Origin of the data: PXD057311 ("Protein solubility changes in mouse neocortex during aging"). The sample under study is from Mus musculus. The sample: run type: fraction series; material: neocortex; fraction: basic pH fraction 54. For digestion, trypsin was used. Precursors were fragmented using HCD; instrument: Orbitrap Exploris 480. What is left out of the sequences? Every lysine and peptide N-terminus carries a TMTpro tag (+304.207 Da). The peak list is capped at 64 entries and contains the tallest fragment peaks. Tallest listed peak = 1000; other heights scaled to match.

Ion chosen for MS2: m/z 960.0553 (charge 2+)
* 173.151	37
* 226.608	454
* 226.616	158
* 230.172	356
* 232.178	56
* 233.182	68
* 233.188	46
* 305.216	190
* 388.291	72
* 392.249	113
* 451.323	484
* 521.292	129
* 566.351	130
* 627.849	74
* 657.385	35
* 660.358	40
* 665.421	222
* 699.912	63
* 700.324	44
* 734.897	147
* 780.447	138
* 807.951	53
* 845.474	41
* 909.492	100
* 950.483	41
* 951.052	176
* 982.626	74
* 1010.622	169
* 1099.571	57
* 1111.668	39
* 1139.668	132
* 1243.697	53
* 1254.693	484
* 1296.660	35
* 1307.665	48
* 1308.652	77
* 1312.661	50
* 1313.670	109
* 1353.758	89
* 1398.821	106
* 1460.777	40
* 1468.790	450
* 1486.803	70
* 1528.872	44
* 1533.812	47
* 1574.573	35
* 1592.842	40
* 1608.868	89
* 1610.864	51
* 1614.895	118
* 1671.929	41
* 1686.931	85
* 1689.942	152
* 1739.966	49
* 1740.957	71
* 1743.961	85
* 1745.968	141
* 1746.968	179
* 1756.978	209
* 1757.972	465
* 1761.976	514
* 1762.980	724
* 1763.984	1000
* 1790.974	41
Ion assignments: y1+ = 451.323, y2+ = 566.351, y3+ = 665.421, y4+ = 780.447, y5+ = 909.492, y7+ = 1398.821, y7++ = 699.912, b1+ = 392.249, b2+ = 521.292, b4+ = 1010.622, b5+ = 1139.668, b6+ = 1254.693, b6++ = 627.849, b7+ = 1353.758, b8+ = 1468.790, b8++ = 734.897, a4+ = 982.626, a5+ = 1111.668, precursor-H2O++ = 951.052, whole tag = 305.216
Likeliest peptide: SEGKEDVDK [confident]
Modified residues: only the fixed ones
Calculated monoisotopic mass: 1918.0829 Da
Precursor error: +6.8 ppm
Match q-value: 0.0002
Source protein: Heat shock 70 kDa protein 4L (Hspa4l, P48722)
Organism: Mus musculus
Neutral mass: 1918.096 Da